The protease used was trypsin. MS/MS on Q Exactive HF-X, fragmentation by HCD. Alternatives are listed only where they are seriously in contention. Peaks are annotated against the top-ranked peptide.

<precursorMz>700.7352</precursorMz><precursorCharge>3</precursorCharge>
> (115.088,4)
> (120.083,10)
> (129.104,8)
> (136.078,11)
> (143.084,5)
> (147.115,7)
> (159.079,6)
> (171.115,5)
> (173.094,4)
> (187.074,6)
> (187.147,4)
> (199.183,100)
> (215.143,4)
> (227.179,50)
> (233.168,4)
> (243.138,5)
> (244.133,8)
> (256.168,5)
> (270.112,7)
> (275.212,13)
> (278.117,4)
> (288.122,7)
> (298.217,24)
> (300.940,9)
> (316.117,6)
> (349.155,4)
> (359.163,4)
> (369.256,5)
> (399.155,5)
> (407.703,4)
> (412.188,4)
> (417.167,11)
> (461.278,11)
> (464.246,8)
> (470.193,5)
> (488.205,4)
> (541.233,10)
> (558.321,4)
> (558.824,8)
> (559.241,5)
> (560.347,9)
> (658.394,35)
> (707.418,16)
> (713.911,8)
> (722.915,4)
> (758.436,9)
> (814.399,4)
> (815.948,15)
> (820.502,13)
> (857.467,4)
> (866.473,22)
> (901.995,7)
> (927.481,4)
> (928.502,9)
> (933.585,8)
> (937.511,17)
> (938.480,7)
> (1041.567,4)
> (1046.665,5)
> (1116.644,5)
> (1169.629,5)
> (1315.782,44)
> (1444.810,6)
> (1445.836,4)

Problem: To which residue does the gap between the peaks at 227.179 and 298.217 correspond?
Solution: The residue mass of alanine (A) is 71.037, which matches the gap of 71.038.

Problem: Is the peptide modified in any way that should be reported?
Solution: Yep: deamidation on N6.

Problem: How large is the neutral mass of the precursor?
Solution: A neutral mass of 2099.184 Da follows from (m/z − 1.00728) × 3.

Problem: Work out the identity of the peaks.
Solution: int. AA-CO = 115.088, F immonium = 120.083, y1-H2O = 129.104, int. AA = 143.084, y1 = 147.115, int. N[+0.9840]A-CO = 159.079, int. VA = 171.115, int. AT = 173.094, int. N[+0.9840]A = 187.074, a2 = 199.183, b2 = 227.179, int. DK = 244.133, int. IAA = 256.168, int. PGD = 270.112, y2 = 275.212, int. ATN[+0.9840] = 288.122, b3 = 298.217, int. N[+0.9840]AE = 316.117, int. AATN[+0.9840] = 359.163, b4 = 369.256, int. EPGD = 399.155, int. TN[+0.9840]AE = 417.167, y4 = 461.278, y5 = 560.347, y12(2+) = 658.394, y6 = 707.418, y13-H2O(2+) = 713.911, y13(2+) = 722.915, y14(2+) = 758.436, y15(2+) = 815.948, y7 = 820.502, y16-H2O(2+) = 857.467, y16(2+) = 866.473, y17(2+) = 901.995, y18-H2O(2+) = 928.502, y8 = 933.585, y18(2+) = 937.511, y9 = 1046.665, y12 = 1315.782, y13 = 1444.810

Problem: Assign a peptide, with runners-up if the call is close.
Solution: LIAATN[+0.9840]AEPGDLLLFVADKK
Probability: 99%

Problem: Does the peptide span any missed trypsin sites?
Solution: 1; cleavage was missed after K19.